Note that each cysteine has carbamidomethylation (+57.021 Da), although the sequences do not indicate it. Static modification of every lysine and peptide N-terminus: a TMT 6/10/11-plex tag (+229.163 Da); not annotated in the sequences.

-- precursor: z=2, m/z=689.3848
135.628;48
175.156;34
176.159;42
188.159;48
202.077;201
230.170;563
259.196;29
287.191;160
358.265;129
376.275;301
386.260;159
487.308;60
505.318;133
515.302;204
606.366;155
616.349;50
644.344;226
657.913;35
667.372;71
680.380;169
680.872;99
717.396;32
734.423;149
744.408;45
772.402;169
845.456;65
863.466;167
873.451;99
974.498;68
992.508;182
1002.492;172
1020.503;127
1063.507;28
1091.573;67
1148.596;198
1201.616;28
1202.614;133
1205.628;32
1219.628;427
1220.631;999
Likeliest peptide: GVEEQTEK (prob. 0.99)
Calculated mass: 1376.7553 Da
Error: -0.2 ppm
Backbone bonds with an ion: 7 of 7
Measured neutral mass: 1376.755 Da
Order taken from the database: none
Assignments: cleaved tag at 230.170 | y1 at 376.275 | b4 at 644.344 | b3 at 515.302 | y6 at 992.508 | b7 at 1002.492 | b5 at 772.402 | parent-H2O^2 at 680.380 | y5 at 863.466 | b1 at 287.191 | b2 at 386.260 | y3 at 606.366 | y4 at 734.423 | y2 at 505.318 | a2 at 358.265 | b6 at 873.451 | parent-NH3^2 at 680.872 | y6-H2O at 974.498 | y7 at 1091.573 | y5-H2O at 845.456 | a3 at 487.308 | a4 at 616.349 | a5 at 744.408 | y4-NH3 at 717.396 | a1 at 259.196

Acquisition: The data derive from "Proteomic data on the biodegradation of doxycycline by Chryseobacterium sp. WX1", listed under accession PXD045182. Organism(s): Chryseobacterium sp. P567. Sample conditions: strain: WX1; material: cells; time: 24 h; medium: doxycycline degradation medium. Protease for the digest: trypsin. Which instrument and fragmentation? Orbitrap Exploris 480 and HCD.